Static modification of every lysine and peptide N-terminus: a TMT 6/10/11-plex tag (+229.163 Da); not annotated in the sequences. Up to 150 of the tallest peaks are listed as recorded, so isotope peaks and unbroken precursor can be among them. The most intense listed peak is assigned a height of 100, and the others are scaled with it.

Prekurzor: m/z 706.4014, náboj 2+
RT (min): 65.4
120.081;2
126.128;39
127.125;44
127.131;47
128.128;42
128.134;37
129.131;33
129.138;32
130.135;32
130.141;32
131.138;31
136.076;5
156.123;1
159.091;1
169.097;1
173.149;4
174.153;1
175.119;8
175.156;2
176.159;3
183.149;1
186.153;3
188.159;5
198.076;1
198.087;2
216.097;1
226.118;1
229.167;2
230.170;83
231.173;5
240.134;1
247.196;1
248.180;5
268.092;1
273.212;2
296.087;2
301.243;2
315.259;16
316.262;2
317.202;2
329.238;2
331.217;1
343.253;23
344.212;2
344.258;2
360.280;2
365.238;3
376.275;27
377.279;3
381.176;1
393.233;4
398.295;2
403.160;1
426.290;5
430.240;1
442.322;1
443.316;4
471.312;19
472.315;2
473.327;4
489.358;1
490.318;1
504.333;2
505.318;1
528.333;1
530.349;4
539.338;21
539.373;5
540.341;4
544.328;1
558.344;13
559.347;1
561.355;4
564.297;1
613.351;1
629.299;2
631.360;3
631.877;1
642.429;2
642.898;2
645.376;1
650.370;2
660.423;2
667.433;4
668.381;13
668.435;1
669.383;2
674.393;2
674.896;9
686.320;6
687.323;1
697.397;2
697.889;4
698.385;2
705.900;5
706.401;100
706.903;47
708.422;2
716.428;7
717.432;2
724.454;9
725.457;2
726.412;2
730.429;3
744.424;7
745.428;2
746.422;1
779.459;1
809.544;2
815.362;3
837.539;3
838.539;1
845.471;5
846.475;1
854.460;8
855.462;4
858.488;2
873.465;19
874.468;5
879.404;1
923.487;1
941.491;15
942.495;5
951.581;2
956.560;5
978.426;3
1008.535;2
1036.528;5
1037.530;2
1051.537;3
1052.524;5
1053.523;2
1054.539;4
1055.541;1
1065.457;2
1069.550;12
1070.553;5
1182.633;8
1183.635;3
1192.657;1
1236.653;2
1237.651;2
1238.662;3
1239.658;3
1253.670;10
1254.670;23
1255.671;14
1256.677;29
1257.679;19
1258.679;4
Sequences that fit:
  LQSWEYK - 0.99
PTMs: only the fixed ones
Formula: C61[13C]8H104N12[15N]2O17
Precursor mass error: -2.2 ppm
Matched intensity: 74%
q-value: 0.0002
Taxon: Drosophila melanogaster
Neutral mass: 1410.788 Da
Residues whose order the peaks leave open: none
Peak identities: precursor(2+) 706.40, tag ion 230.17, reporter 127.13, precursor(2+) 13C 706.90, reporter 127.13, reporter 128.13, reporter 126.13, reporter 128.13, reporter 129.13, reporter 130.14, reporter 129.14, reporter 130.14, reporter 131.14, y1 376.28, b1 343.25, y2 539.34, b2 471.31, b5 873.47, a1 315.26, y5 941.49, y3 668.38, b3 558.34, y6 1069.55, y4 854.46, a4 716.43, b4 744.42, tag ion 13C 231.17, immonium Y 136.08, b6 1036.53, b5 13C 874.47, y6-NH3 1052.52, a5 845.47, y6 13C 1070.55, y5 13C 942.50, a3 530.35, a2 443.32, y2 13C 540.34, y4 13C 855.46, precursor-NH3(2+) 697.89, y1 13C 377.28, y6-H2O 1051.54, y3 13C 669.38, b4-H2O 726.41, y3-H2O 650.37, a6 1008.54, b6 13C 1037.53, precursor-H2O(2+) 697.40, y6-NH3 13C 1053.52, a4 13C 717.43, b4 13C 745.43, precursor-NH3(2+) 13C 698.39, b1 13C 344.26, b2 13C 472.32, a1 13C 316.26, b3 13C 559.35, y5-H2O 923.49, a5 13C 846.48, immonium W 159.09, int(SWE) 403.16

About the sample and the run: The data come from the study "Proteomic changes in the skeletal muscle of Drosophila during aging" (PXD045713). Organism of origin: Drosophila melanogaster. Sample conditions: run type: fraction series; strain: w1118; material: thorax (skeletal muscle), male; mixed conditions: age 1 week and 8 weeks; fraction: 1. Digested with trypsin. Precursors were fragmented using HCD; instrument: Orbitrap Fusion.